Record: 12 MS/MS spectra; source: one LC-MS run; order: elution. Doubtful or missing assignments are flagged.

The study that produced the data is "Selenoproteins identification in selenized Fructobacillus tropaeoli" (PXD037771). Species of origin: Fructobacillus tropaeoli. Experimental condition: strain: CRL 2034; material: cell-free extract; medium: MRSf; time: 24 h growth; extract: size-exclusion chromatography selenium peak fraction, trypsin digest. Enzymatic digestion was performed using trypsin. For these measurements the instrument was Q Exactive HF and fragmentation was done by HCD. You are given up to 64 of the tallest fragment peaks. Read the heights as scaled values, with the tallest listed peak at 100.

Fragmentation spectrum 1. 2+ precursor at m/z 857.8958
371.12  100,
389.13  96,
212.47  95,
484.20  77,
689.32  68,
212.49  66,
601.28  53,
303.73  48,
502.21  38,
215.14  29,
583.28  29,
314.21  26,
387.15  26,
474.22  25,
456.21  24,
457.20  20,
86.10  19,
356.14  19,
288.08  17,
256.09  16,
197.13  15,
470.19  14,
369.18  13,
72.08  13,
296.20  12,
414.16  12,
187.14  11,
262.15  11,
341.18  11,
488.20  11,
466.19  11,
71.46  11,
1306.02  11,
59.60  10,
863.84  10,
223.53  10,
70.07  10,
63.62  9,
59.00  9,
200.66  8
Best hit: no confident match

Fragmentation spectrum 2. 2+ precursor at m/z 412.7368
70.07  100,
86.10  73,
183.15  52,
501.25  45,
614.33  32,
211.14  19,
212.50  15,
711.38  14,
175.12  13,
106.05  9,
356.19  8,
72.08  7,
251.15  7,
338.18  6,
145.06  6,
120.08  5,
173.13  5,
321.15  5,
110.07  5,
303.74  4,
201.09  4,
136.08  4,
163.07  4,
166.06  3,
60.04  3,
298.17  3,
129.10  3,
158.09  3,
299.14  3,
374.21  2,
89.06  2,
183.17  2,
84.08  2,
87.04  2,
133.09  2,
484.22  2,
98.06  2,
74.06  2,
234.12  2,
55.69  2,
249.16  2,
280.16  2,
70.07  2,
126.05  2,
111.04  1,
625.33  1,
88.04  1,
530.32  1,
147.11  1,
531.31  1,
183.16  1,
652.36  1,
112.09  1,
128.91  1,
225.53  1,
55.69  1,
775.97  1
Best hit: no reliable match

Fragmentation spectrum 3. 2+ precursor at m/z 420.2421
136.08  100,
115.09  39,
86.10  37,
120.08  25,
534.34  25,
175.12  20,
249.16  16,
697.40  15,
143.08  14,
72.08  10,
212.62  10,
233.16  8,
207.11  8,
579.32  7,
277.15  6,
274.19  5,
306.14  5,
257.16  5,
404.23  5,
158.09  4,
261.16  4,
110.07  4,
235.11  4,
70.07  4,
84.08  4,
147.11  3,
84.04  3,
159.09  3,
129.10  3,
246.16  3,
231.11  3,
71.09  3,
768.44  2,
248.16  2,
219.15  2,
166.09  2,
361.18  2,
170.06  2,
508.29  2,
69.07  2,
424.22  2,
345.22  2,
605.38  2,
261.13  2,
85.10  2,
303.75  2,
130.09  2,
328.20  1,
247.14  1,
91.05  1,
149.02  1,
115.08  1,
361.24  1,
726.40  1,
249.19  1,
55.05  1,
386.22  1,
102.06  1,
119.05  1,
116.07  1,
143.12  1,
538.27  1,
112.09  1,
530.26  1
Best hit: AAYLFVR
Estimated confidence: medium, 75%
Interpreted peaks:
136.08  100 imm(Y),
115.09  39 a2,
86.10  37 imm(L/I),
120.08  25 imm(F),
534.34  25 y4,
175.12  20 y1,
249.16  16 int. YL-CO,
697.40  15 y5,
143.08  14 b2,
72.08  10 imm(V),
212.62  10 n/a,
233.16  8 n/a,
207.11  8 int. AY-CO,
579.32  7 n/a,
277.15  6 int. YL,
274.19  5 y2,
306.14  5 b3,
257.16  5 y2-NH3,
404.23  5 y3-NH3,
158.09  4 y1-NH3,
261.16  4 n/a,
110.07  4 n/a,
235.11  4 int. AY,
70.07  4 n/a,
84.08  4 n/a,
147.11  3 n/a,
84.04  3 n/a,
159.09  3 n/a,
129.10  3 n/a,
246.16  3 n/a,
231.11  3 n/a,
71.09  3 n/a,
768.44  2 y6,
248.16  2 n/a,
219.15  2 int. FV-CO,
166.09  2 n/a,
361.18  2 n/a,
170.06  2 n/a,
508.29  2 n/a,
69.07  2 n/a,
424.22  2 int. YLF,
345.22  2 n/a,
605.38  2 n/a,
261.13  2 n/a,
85.10  2 n/a,
303.75  2 n/a,
130.09  2 n/a,
328.20  1 n/a,
247.14  1 int. FV,
91.05  1 n/a,
149.02  1 n/a,
115.08  1 n/a,
361.24  1 n/a,
726.40  1 n/a,
249.19  1 n/a,
55.05  1 n/a,
386.22  1 n/a,
102.06  1 n/a,
119.05  1 n/a,
116.07  1 n/a,
143.12  1 n/a,
538.27  1 n/a,
112.09  1 imm(R-NH3),
530.26  1 n/a
Probable second peptide in the scan: IFAYGIR (2+), giving b2 261.16; y3 345.22; y4 508.29; y5 579.32; y6 726.40

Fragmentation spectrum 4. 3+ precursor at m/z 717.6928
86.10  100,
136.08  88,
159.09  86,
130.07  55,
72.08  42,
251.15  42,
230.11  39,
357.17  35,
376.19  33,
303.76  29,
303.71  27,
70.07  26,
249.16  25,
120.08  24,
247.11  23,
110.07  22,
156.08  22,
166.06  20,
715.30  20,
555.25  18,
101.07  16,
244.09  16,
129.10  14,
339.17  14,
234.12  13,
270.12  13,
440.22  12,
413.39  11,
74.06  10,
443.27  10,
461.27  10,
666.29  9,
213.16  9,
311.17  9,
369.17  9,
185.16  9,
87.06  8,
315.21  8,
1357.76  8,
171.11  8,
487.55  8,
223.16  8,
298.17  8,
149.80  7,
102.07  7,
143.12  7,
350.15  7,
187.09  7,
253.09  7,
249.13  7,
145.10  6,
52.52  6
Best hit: unidentified

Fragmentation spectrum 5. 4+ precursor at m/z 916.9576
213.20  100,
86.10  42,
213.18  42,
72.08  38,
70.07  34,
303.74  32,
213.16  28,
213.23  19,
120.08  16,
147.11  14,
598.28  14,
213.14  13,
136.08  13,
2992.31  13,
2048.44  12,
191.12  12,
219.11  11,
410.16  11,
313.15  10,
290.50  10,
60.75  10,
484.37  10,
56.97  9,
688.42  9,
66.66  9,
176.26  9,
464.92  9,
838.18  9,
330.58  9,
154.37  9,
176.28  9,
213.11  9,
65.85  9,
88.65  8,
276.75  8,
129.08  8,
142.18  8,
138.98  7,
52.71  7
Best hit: no reliable match

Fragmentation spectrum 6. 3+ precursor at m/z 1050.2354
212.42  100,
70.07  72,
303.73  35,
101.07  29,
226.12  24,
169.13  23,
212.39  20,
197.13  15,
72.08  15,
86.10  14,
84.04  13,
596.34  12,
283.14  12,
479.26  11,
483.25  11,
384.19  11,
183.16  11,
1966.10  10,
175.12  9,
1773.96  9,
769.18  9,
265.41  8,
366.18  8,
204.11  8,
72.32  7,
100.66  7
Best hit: VPQGTIVTDADTGEVLGDLVRPDQTLLVAR
Estimated confidence: low, 60%
Interpreted peaks:
212.42  100 n/a,
70.07  72 imm(P),
303.73  35 n/a,
101.07  29 imm(Q),
226.12  24 n/a,
169.13  23 a2,
212.39  20 n/a,
197.13  15 b2,
72.08  15 imm(V),
86.10  14 imm(L/I),
84.04  13 imm(E-H2O),
596.34  12 b6,
283.14  12 int. PQG,
479.26  11 n/a,
483.25  11 b5,
384.19  11 int. PQGT,
183.16  11 n/a,
1966.10  10 n/a,
175.12  9 y1,
1773.96  9 n/a,
769.18  9 n/a,
265.41  8 n/a,
366.18  8 n/a,
204.11  8 n/a,
72.32  7 n/a,
100.66  7 n/a

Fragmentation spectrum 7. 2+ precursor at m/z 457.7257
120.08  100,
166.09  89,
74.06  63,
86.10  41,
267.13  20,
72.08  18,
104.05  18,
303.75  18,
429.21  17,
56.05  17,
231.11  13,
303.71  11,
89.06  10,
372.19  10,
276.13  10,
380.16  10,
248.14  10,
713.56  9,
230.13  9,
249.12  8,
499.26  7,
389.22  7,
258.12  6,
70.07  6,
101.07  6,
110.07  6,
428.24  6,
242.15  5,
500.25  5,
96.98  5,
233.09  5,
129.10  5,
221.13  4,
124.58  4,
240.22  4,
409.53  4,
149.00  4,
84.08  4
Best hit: QFLGAMTF
Estimated confidence: low, 55%
Interpreted peaks:
120.08  100 imm(F),
166.09  89 y1,
74.06  63 imm(T),
86.10  41 imm(L/I),
267.13  20 y2,
72.08  18 n/a,
104.05  18 imm(M),
303.75  18 n/a,
429.21  17 b4-NH3,
56.05  17 n/a,
231.11  13 n/a,
303.71  11 n/a,
89.06  10 n/a,
372.19  10 b3-NH3,
276.13  10 b2,
380.16  10 y3-H2O,
248.14  10 a2,
713.56  9 n/a,
230.13  9 n/a,
249.12  8 y2-H2O,
499.26  7 b5-H2O,
389.22  7 b3,
258.12  6 b2-H2O,
70.07  6 n/a,
101.07  6 a1,
110.07  6 n/a,
428.24  6 b4-H2O,
242.15  5 int. LGA,
500.25  5 b5-NH3,
96.98  5 n/a,
233.09  5 int. MT,
129.10  5 n/a,
221.13  4 n/a,
124.58  4 n/a,
240.22  4 n/a,
409.53  4 n/a,
149.00  4 n/a,
84.08  4 n/a

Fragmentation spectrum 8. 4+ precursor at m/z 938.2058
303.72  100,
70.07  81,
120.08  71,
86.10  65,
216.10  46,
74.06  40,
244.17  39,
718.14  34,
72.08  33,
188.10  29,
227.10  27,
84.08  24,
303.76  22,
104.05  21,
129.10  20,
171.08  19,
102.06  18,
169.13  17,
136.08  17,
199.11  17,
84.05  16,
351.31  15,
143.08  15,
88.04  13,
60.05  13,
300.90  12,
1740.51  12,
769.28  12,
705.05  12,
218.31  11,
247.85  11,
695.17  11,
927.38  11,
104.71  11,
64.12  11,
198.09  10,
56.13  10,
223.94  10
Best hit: none found

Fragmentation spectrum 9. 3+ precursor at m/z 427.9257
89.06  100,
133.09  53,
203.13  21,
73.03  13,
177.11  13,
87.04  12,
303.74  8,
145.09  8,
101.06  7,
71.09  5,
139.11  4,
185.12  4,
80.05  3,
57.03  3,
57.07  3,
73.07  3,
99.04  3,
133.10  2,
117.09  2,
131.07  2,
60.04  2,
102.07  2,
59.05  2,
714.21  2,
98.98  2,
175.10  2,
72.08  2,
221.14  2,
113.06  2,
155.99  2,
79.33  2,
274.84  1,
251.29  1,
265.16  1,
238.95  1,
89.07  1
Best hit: not identified

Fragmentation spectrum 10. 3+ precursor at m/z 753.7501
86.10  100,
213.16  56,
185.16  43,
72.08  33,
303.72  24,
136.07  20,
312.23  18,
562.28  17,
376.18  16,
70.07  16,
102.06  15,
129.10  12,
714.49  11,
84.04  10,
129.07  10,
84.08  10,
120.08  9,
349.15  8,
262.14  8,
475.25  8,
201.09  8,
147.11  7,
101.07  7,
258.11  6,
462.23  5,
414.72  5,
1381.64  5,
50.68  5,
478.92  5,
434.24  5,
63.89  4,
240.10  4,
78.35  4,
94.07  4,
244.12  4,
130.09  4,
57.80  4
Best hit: none found

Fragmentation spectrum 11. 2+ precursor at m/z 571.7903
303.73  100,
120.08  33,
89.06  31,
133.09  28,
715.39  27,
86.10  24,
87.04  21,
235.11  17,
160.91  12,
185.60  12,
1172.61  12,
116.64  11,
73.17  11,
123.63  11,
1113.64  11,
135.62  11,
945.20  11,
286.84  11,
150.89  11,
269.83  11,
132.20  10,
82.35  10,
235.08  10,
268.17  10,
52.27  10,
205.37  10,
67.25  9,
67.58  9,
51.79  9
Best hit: not identified

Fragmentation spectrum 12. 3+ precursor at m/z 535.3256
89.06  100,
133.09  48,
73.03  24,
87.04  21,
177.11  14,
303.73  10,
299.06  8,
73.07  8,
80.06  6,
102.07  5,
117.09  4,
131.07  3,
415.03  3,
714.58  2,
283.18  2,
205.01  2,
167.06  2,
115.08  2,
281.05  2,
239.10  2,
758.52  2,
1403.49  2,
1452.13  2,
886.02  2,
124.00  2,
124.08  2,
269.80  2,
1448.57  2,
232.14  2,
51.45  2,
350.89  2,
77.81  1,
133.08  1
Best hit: none found